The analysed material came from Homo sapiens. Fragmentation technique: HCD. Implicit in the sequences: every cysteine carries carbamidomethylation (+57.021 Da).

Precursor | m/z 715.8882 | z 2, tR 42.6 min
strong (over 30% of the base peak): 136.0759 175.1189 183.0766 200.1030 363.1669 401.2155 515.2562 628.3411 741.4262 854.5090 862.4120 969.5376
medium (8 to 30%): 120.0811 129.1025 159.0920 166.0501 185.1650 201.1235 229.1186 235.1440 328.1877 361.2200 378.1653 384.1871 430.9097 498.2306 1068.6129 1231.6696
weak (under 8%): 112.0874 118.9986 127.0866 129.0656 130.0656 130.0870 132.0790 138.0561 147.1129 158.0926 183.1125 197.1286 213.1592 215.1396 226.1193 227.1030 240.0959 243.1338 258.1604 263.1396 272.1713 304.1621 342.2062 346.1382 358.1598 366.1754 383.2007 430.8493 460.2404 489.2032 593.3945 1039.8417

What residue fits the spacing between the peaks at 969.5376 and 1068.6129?
Difference 99.0753, in line with valine (V) (residue mass 99.0684).

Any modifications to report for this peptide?
No reportable modification.

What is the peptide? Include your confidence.
AQYVDLLLNPER
Posterior probability: 99%

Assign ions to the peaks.
m/z 200.1030: b2
m/z 628.3411: y5
m/z 969.5376: y8
m/z 183.0766: b2-NH3
m/z 515.2562: y4
m/z 136.0759: imm Y
m/z 401.2155: y3
m/z 363.1669: b3
m/z 175.1189: y1
m/z 741.4262: y6
m/z 854.5090: y7
m/z 328.1877: int VDL
m/z 1231.6696: y10
m/z 1068.6129: y9
m/z 201.1235: int DL-CO
m/z 235.1440: int YV-CO
m/z 498.2306: y4-NH3
m/z 384.1871: y3-NH3
m/z 229.1186: int DL
m/z 378.1653: int YVD
m/z 263.1396: int YV
m/z 304.1621: y2
m/z 227.1030: int PE
m/z 346.1382: b3-NH3
m/z 158.0926: y1-NH3
m/z 383.2007: y3-H2O
m/z 112.0874: imm R-NH3

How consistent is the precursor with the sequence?
That is an error of +3.7 ppm, since the calculated m/z is 715.8855.

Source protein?
ERO1-like protein beta (ERO1B, Q86YB8), residues 175 to 186.